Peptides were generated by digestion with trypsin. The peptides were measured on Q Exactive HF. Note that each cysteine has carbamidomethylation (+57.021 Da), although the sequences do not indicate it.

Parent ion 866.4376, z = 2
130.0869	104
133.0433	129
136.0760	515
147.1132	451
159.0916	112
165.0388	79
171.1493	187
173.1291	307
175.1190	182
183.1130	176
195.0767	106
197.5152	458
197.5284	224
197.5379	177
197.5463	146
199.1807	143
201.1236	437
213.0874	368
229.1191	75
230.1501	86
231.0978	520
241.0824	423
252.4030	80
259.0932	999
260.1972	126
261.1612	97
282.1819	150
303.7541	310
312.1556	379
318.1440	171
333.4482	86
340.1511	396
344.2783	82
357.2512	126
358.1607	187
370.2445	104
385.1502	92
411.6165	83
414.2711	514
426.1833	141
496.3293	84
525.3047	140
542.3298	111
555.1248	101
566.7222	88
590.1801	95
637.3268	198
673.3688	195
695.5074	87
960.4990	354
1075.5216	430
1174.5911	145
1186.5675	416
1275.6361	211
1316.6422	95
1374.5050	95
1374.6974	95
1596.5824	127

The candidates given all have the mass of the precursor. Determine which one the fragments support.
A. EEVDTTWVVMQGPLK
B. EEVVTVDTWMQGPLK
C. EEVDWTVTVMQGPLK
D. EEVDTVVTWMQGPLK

Pick B, EEVVTVDTWMQGPLK. b and y ions matched: 9 for A, 13 for B, 9 for C and 10 for D.

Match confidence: confident, 99%
Peak identities: 130.0869 -> y1-NH3 | 147.1132 -> y1 | 159.0916 -> imm W | 173.1291 -> int(VT-CO) | 183.1130 -> int(VT-H2O) | 201.1236 -> int(VT) | 229.1191 -> int(EV) | 231.0978 -> a2 | 241.0824 -> b2-H2O | 259.0932 -> b2 | 260.1972 -> y2 | 340.1511 -> b3-H2O | 357.2512 -> y3 | 358.1607 -> b3 | 414.2711 -> y4 | 525.3047 -> y5-NH3 | 542.3298 -> y5 | 673.3688 -> y6 | 960.4990 -> y8 | 1075.5216 -> y9 | 1174.5911 -> y10 | 1275.6361 -> y11 | 1374.6974 -> y12